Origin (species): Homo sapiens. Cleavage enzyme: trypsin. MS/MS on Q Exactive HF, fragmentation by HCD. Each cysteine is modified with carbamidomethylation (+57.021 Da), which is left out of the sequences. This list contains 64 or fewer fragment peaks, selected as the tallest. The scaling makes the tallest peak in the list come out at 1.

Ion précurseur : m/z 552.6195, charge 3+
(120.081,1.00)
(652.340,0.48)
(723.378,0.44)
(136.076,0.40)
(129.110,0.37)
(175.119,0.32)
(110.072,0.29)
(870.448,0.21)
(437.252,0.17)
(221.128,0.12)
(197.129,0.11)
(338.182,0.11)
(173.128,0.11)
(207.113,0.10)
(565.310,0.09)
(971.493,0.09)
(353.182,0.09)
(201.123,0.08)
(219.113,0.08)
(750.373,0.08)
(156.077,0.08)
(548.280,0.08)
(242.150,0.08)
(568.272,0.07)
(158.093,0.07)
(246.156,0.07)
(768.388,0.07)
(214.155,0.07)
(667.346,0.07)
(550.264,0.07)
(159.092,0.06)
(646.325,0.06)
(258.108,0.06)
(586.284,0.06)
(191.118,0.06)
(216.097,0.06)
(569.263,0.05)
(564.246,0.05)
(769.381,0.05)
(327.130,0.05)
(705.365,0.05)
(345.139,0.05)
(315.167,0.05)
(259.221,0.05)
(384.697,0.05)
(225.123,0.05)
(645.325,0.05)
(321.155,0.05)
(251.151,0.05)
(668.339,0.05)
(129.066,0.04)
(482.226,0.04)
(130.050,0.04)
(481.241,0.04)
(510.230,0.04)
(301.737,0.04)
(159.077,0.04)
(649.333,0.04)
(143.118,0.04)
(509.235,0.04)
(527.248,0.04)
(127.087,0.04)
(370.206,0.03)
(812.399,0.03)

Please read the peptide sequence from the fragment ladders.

Precursor: m/z 552.6195; charge: 3+; neutral mass: 1654.837 Da.

Take water plus a proton (19.018) as the start and read the y series from the C-terminus:
y1 175.119: +156.101 = R
y2 338.182: +163.063 = Y
y3 437.252: +99.070 = V
y4 565.310: +128.058 = Q
y5 652.340: +87.030 = S
y6 723.378: +71.038 = A
y7 870.448: +147.070 = F
y8 971.493: +101.045 = T
Delta (MH+ - last y): 684.35 = a gap that this step does not resolve

b ions, from the N-terminus, starting at a proton (1.007):
b2 242.150: +241.143 = maybe L/I + Q; order not shown
b3 370.206: +128.056 = Q
b5 586.284: +216.078 = maybe D + T, or E + S; order not shown

Given the precursor mass, the b ion at 586.284 and the y ion at 971.493 break bonds that are 99.07 apart: V

So far the sequence reads (241.143 Da)Q(216.078 Da)VTFASQVYR, with masses in place of the unread parts.

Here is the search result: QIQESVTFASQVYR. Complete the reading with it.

QI accounts for the 241.143 gap (calc. 241.143).
ES accounts for the 216.078 gap (calc. 216.075).
Whole peptide: calculated 1654.831 Da, measured 1654.837.

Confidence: 99%
Identified fragments: 120.081 -> immonium F, 652.340 -> y5, 723.378 -> y6, 136.076 -> immonium Y, 175.119 -> y1, 870.448 -> y7, 437.252 -> y3, 338.182 -> y2, 173.128 -> int(VT-CO), 565.310 -> y4, 971.493 -> y8, 353.182 -> b3-NH3, 201.123 -> int(VT), 219.113 -> int(FA), 548.280 -> y4-NH3, 242.150 -> b2, 568.272 -> b5-H2O, 158.093 -> y1-NH3, 768.388 -> b7-H2O, 214.155 -> a2, 667.346 -> b6-H2O, 258.108 -> int(QE), 586.284 -> b5, 191.118 -> int(FA-CO), 216.097 -> int(SQ), 569.263 -> b5-NH3, 769.381 -> b7-NH3, 327.130 -> int(QES-H2O), 705.365 -> y6-H2O, 345.139 -> int(QES), 315.167 -> int(SQV), 225.123 -> b2-NH3, 321.155 -> y2-NH3, 482.226 -> b4-NH3, 481.241 -> b4-H2O, 159.077 -> int(AS), 370.206 -> b3